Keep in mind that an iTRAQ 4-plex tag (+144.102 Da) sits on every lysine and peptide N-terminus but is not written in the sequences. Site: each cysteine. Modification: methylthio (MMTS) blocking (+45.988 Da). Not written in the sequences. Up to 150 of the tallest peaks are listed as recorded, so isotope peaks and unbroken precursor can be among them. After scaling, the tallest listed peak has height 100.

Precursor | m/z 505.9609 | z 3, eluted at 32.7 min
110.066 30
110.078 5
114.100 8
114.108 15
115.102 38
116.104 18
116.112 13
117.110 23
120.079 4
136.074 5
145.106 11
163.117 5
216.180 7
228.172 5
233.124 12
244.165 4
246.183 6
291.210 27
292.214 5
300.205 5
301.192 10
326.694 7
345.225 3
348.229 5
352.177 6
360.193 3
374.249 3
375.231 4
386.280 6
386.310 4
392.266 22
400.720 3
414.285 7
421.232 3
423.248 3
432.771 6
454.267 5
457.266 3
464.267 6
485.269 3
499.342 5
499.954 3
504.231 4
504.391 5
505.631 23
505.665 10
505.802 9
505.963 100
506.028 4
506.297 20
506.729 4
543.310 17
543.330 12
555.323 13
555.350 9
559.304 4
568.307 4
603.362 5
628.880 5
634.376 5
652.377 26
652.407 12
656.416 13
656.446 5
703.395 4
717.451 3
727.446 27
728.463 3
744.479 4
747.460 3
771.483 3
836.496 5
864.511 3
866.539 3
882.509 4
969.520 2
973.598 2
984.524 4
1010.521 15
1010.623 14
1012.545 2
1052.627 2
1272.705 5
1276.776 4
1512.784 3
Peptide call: VGLEIAHPYTK
ID confidence: 0.99
Could also be: nothing close
Modifications: only the fixed ones | Error: -6.0 ppm | Intensity explained: 53% | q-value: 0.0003 | Precursor neutral mass: 1514.861 Da | Order not shown by the fragments: G2-L3
Fragment ions:
mz,ion
114.108,tag reporter
115.102,tag reporter
116.104,tag reporter
116.112,tag reporter
117.110,tag reporter
136.074,imm Y
216.180,a1
291.210,y1
292.214,y1 M+1
326.694,y4(2+)
374.249,y2-H2O
375.231,y2-NH3
392.266,y2
414.285,b3
499.954,p-H2O(3+)
505.963,p(3+)
506.297,p(3+) M+1
543.330,b4
555.323,y3
634.376,y4-H2O
652.377,y4
656.416,b5
727.446,b6
864.511,b7
1272.705,y10

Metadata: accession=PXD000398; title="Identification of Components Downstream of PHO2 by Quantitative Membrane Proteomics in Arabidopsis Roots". The sample comes from Arabidopsis thaliana. Conditions of this sample: material: root; fraction: SCX fraction 48. Enzymatic digestion was performed using trypsin. Instrument: TripleTOF 5600.